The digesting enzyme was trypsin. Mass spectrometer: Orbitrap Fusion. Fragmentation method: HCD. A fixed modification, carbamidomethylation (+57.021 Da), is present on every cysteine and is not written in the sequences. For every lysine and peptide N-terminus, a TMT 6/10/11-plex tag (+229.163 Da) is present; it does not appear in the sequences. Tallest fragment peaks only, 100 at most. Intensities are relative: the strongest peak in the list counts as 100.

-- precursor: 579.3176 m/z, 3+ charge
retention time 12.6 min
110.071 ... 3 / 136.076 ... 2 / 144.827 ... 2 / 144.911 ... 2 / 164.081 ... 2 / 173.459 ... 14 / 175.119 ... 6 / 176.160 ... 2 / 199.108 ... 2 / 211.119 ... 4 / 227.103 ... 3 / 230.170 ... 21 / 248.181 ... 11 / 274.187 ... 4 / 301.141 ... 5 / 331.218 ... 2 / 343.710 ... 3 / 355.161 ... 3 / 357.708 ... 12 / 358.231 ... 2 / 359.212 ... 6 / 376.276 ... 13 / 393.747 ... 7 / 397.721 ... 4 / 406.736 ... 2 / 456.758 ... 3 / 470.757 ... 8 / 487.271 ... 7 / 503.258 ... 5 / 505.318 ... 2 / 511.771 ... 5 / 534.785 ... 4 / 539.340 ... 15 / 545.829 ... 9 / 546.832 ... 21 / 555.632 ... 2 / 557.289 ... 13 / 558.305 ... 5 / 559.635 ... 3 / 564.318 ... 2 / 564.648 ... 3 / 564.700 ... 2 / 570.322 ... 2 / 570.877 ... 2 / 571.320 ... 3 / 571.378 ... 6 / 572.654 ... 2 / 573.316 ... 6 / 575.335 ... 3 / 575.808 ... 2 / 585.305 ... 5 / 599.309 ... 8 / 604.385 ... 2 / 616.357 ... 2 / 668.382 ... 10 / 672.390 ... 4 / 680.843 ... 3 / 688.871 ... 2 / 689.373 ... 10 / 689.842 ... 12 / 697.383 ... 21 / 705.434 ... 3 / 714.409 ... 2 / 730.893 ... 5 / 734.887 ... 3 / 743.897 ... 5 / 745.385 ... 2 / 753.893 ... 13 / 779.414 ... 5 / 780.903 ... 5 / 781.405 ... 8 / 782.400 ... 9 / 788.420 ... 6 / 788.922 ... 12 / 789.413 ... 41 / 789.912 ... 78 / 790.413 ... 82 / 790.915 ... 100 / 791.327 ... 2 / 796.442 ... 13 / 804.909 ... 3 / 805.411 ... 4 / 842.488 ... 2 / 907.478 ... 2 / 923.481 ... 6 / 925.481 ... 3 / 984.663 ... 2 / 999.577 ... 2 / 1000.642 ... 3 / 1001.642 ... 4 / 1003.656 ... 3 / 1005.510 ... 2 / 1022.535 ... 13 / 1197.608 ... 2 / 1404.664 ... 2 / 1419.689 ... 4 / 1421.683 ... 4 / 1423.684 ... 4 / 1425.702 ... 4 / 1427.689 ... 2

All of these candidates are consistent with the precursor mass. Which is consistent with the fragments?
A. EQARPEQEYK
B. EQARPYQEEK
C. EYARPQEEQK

A, i.e. EQARPEQEYK. b and y ions with a match: 18 for A, 12 for B and 4 for C.

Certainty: 99%
Ion assignments:
376.276 → y_1
539.340 → y_2
668.382 → y_3
796.442 → y_4
925.481 → y_5
1022.535 → y_6
511.771 → y_6++
689.373 → y_9++
359.212 → b_1
487.271 → b_2
558.305 → b_3
714.409 → b_4
357.708 → b_4++
470.757 → b_6++
534.785 → b_7++
1197.608 → b_8
599.309 → b_8++
680.843 → b_9++
779.414 → y_4-NH3
907.478 → y_5-H2O
1005.510 → y_6-NH3
503.258 → y_6-NH3++
697.383 → b_4-NH3
397.721 → b_5-NH3++
923.481 → b_6-NH3
331.218 → a_1
573.316 → prec-H2O+++
355.161 → PEQ internal
136.076 → immonium Y
230.170 → tag ion